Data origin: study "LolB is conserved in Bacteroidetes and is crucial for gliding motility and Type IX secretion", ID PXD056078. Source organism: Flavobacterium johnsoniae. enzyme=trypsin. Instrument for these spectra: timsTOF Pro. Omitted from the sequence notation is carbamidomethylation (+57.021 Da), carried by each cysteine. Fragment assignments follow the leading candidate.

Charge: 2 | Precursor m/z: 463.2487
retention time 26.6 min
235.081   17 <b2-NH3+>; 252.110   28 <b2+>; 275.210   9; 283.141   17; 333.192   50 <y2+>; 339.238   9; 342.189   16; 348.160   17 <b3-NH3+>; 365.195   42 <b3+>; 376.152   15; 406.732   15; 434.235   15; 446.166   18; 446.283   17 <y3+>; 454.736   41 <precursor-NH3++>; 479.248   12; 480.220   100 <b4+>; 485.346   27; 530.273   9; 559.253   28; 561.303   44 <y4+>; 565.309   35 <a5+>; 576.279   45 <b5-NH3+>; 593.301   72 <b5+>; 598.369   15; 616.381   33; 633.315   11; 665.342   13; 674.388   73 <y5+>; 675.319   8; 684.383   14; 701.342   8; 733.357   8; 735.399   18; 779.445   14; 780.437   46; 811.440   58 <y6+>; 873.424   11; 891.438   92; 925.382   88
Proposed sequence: NHLDLWK
Certainty: 99%
Formula: C43H64N12O11
Theoretical neutral mass: 924.4818 Da
Error: +1.2 ppm
Matched intensity: 53%
Bond coverage: 5 of 6
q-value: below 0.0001
Organism: Flavobacterium johnsoniae
Neutral mass: 924.483 Da
Residues the ladder does not order: W6-K7